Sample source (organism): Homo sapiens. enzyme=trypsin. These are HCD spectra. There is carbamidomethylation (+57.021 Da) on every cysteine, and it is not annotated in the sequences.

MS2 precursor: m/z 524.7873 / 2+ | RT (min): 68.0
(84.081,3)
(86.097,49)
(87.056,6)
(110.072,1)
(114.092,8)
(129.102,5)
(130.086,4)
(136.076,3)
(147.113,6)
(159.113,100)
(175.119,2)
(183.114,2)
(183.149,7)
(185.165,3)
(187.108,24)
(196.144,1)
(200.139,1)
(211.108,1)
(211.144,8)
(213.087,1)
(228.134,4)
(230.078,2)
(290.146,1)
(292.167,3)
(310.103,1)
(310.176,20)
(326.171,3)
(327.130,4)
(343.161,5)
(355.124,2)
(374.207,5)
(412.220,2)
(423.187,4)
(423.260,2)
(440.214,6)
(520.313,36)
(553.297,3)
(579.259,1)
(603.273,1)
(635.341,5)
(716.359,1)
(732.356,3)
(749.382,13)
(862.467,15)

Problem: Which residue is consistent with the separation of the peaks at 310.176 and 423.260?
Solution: Taking the difference yields 113.084, in agreement with leucine or isoleucine (L/I), residue mass 113.084.

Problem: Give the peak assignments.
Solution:
147.11,y1+ +K
310.18,y2+ +Y
423.26,y3+ +I
520.31,y4+ +P
635.34,y5+ +D
749.38,y6+ +N
862.47,y7+ +I
187.11,b2+ +SV
129.10,y1-H2O+
130.09,y1-NH3+
292.17,y2-H2O+
732.36,y6-NH3+
159.11,a2+
183.15,internal PI-CO
200.14,internal IN-CO
211.14,internal PI
213.09,internal DP
228.13,internal IN
230.08,internal ND
326.17,internal DPI
327.13,internal NDP
343.16,internal IND
374.21,internal PIY
440.21,internal INDP
84.08,K-NH3 immonium
86.10,L/I immonium
87.06,N immonium
136.08,Y immonium

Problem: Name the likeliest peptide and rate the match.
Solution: SVINDPIYK
How sure: 0.99
Other possibilities: -

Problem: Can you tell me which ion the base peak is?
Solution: The annotation at m/z 159.113 is a2+, which stands for the first 2 residues (SV), charge 1+, minus CO.